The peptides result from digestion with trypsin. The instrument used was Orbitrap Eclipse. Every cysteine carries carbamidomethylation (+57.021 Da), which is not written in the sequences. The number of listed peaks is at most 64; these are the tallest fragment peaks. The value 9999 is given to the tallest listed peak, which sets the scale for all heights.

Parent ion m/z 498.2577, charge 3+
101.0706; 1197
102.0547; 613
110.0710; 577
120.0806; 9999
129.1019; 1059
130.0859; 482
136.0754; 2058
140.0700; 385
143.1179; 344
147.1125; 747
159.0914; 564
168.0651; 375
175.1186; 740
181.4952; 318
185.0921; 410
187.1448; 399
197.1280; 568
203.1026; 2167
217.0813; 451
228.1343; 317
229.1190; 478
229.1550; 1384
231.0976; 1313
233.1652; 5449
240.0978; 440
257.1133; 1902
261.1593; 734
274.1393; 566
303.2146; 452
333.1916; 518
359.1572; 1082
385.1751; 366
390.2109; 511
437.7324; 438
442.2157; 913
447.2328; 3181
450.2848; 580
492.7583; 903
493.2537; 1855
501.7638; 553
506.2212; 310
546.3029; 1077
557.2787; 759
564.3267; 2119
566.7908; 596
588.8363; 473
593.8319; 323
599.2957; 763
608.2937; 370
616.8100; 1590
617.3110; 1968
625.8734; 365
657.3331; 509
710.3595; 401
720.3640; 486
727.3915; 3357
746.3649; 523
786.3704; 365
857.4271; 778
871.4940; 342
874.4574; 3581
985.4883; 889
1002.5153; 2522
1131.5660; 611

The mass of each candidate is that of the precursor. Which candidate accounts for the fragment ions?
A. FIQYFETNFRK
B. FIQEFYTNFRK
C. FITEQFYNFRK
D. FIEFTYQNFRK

Select C (FITEQFYNFRK).

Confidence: 99%
Marked peaks: 101.0706 is immonium Q, 102.0547 is immonium E, 120.0806 is immonium F, 129.1019 is y1-H2O, 130.0859 is y1-NH3, 136.0754 is immonium Y, 147.1125 is y1, 203.1026 is int. TE-CO, 231.0976 is int. TE, 233.1652 is a2, 261.1593 is b2, 303.2146 is y2, 359.1572 is int. TEQ, 437.7324 is y6++, 450.2848 is y3, 493.2537 is y7-NH3++, 501.7638 is y7++, 557.2787 is y8-H2O++, 564.3267 is y4, 608.2937 is y9-NH3++, 616.8100 is y9++, 617.3110 is y9++ iso1, 710.3595 is y5-NH3, 727.3915 is y5, 857.4271 is y6-NH3, 874.4574 is y6, 985.4883 is y7-NH3, 1002.5153 is y7, 1131.5660 is y8